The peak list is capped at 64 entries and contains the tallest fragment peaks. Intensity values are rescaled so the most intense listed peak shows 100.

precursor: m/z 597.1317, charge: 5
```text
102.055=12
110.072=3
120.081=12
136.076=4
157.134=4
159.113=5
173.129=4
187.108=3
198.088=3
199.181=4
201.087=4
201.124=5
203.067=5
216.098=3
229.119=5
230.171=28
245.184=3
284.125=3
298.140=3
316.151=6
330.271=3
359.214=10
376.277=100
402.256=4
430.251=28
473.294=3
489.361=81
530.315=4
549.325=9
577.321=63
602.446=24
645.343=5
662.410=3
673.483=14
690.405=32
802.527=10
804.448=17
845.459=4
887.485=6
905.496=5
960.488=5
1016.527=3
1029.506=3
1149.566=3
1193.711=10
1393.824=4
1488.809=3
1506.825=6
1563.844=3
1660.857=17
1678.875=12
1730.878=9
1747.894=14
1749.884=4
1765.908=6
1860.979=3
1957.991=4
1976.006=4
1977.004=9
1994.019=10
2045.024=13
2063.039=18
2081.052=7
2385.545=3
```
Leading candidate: [+229.1629]-EAFLNTEDK[+229.1629]GDSLDSVEALIK[+229.1629] - very high
Modified residues: a TMT 6/10/11-plex tag on the N-terminus, a TMT 6/10/11-plex tag on K9 and a TMT 6/10/11-plex tag on K21 | Chemical formula: C123[13C]12H220N27[15N]3O44 | Cleavages seen: 18 of 20 | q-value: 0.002 | Source protein: Spectrin alpha chain, non-erythrocytic 1 (SPTAN1, Q13813) | Residues: 1465-1485 | Neutral mass: 2980.622 Da
Fragment assignments:
```text
102.055=12 <imm. E>
110.072=3 <?>
120.081=12 <imm. F>
136.076=4 <?>
157.134=4 <?>
159.113=5 <int. SV-CO>
173.129=4 <int. SL-CO>
187.108=3 <int. SV>
198.088=3 <int. NT-H2O>
199.181=4 <?>
201.087=4 <int. EA>
201.124=5 <int. SL>
203.067=5 <int. DS>
216.098=3 <int. NT>
229.119=5 <int. LD>
230.171=28 <cleaved tag>
245.184=3 <y2++>
284.125=3 <?>
298.140=3 <int. DSL-H2O>
316.151=6 <int. DSL>
330.271=3 <?>
359.214=10 <b1+>
376.277=100 <y1+>
402.256=4 <a2+>
430.251=28 <b2+>
473.294=3 <int. DK[+229.1629]>
489.361=81 <y2+>
530.315=4 <int. DK[+229.1629]G>
549.325=9 <a3+>
577.321=63 <b3+>
602.446=24 <y3+>
645.343=5 <int. DK[+229.1629]GD>
662.410=3 <a4+>
673.483=14 <y4+>
690.405=32 <b4+>
802.527=10 <y5+>
804.448=17 <b5+>
845.459=4 <?>
887.485=6 <b6-H2O+>
905.496=5 <b6+>
960.488=5 <?>
1016.527=3 <b7-H2O+>
1029.506=3 <?>
1149.566=3 <b8+>
1193.711=10 <?>
1393.824=4 <?>
1488.809=3 <b9-H2O+>
1506.825=6 <b9+>
1563.844=3 <b10+>
1660.857=17 <b11-H2O+>
1678.875=12 <b11+>
1730.878=9 <?>
1747.894=14 <b12-H2O+>
1749.884=4 <?>
1765.908=6 <b12+>
1860.979=3 <b13-H2O+>
1957.991=4 <?>
1976.006=4 <b14-H2O+>
1977.004=9 <b14-NH3+>
1994.019=10 <b14+>
2045.024=13 <?>
2063.039=18 <b15-H2O+>
2081.052=7 <b15+>
2385.545=3 <?>
```

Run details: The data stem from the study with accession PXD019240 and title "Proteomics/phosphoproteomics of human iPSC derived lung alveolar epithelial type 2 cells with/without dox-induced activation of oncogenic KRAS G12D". The sample was sourced from Homo sapiens. The peptides result from digestion with trypsin. The instrument used was Q Exactive HF-X. Multiply charged fragments may be listed at their singly charged m/z, since the data were charge-deconvoluted.